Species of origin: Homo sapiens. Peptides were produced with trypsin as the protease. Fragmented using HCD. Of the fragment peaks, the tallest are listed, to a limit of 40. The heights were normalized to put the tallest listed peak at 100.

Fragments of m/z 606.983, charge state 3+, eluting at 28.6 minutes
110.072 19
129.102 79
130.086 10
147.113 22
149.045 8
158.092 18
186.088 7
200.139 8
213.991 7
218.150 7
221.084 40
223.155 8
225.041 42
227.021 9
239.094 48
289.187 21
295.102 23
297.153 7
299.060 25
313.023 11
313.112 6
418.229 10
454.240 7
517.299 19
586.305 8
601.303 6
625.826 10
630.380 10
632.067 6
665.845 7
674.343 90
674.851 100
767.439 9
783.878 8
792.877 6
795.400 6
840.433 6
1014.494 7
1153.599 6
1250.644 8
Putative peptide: RRSAPPEEQHLVEAAK isolated at M+1
Conf.: 40%
Competing matches: R[Deamidated]RSAPPEEQHLVEAAK (confidence 35%); RRSAPPEEQ[Deamidated]HLVEAAK (confidence 15%)
Protein: Inactive peptidyl-prolyl cis-trans isomerase FKBP6 (FKBP6, O75344) | Location: 203-218 | Observed mass: 1817.927 Da (M+1 peak)
Fragment matches under the best match:
110.072 19 immonium H
129.102 79 y1-H2O
130.086 10 y1-NH3
147.113 22 y1
149.045 8 ?
158.092 18 ?
186.088 7 ?
200.139 8 y2-H2O
213.991 7 ?
218.150 7 y2
221.084 40 ?
223.155 8 ?
225.041 42 ?
227.021 9 ?
239.094 48 ?
289.187 21 y3
295.102 23 ?
297.153 7 ?
299.060 25 ?
313.023 11 ?
313.112 6 ?
418.229 10 y4
454.240 7 ?
517.299 19 y5
586.305 8 ?
601.303 6 ?
625.826 10 y11++
630.380 10 y6
632.067 6 ?
665.845 7 ?
674.343 90 y12++
674.851 100 y12++ M+1
767.439 9 y7
783.878 8 ?
792.877 6 ?
795.400 6 ?
840.433 6 ?
1014.494 7 ?
1153.599 6 ?
1250.644 8 y11